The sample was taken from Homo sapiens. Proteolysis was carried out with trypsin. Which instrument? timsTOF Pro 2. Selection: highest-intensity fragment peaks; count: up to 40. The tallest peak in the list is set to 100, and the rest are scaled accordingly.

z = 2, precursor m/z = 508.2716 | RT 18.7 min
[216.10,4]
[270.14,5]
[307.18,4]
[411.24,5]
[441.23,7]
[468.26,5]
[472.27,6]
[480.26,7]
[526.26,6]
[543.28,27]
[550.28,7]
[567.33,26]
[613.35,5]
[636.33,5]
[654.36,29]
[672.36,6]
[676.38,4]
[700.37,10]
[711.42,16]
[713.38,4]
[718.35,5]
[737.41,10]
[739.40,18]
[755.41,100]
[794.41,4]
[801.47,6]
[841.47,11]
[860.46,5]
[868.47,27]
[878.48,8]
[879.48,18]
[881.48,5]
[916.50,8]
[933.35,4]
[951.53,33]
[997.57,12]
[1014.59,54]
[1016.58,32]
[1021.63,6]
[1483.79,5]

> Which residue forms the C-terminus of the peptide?
Arginine, symbol R.

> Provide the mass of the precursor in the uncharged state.
The m/z less the proton mass (1.00728), all multiplied by 2, is 1014.529 Da.

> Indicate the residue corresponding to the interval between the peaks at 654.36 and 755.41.
Here the gap is 101.05, a match for threonine (T) with its residue mass of 101.05.

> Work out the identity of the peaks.
y7 at 755.41 | y6 at 654.36 | y5 at 567.33 | y7-H2O at 737.41 | y3 at 411.24

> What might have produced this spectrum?
M[Oxidation]LTSGVVHR
Reliability: confident, 99%

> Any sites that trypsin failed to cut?
None present.

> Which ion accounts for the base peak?
m/z 755.41 = y7; the last 7 residues (TSGVVHR), charge 1+.

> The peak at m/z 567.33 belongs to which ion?
At m/z 567.33 the ion is y5, which denotes the last 5 residues (GVVHR), charge 1+.